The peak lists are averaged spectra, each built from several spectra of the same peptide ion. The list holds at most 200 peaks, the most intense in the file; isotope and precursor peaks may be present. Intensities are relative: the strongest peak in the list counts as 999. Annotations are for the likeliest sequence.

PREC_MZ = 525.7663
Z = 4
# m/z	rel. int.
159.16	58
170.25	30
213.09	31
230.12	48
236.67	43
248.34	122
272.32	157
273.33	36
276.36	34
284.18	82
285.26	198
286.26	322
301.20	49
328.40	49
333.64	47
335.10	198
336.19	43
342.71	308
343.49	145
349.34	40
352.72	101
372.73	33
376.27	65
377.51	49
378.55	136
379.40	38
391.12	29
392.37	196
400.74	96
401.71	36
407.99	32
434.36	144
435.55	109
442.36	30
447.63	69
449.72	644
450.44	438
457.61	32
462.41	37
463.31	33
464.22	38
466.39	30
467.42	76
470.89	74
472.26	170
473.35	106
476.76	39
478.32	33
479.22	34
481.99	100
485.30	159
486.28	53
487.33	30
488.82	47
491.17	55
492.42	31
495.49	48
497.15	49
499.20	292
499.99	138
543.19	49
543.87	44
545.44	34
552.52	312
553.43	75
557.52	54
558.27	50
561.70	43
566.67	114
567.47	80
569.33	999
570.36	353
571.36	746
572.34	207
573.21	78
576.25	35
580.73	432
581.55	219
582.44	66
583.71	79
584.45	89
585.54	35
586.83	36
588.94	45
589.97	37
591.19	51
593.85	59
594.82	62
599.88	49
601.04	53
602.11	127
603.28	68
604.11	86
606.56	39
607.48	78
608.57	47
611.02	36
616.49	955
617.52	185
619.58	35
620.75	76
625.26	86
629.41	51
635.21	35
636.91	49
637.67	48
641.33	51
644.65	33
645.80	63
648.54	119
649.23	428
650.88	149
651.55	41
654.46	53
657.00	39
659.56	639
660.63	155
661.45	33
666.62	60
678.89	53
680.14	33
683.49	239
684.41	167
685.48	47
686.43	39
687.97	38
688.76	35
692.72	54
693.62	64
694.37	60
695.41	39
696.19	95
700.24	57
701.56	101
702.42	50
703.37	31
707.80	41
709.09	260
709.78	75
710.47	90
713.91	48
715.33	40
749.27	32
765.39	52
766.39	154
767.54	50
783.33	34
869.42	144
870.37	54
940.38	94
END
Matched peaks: 159.16 imm(W), 285.26 y4^2, 286.26 b3^2, 335.10 y2, 392.37 b5^2, 434.36 b2, 449.72 b6^2, 472.26 y3, 499.20 b7^2, 552.52 y8^2, 569.33 y4, 570.36 y4 iso1, 571.36 b3, 572.34 b3 iso1, 580.73 b8^2, 602.11 y9^2, 616.49 b9^2, 659.56 y10^2, 683.49 y5, 709.09 y11^2, 766.39 b11^2, 869.42 y6, 870.37 y6 iso1, 940.38 y7
Putative IDs:
- (+229.16)-FGHLVDVYAWNPHC(+57.02)R 99%
Calculated monoisotopic mass: 2099.0362 Da
Intensity explained: 47%
Bond coverage: 12 of 14
Order taken from the database: F1-G2, C14-R15

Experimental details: Sample source (organism): Zea mays. Fragmentation type: CID. Fragments were measured at unit resolution, so match them within 0.5 m/z.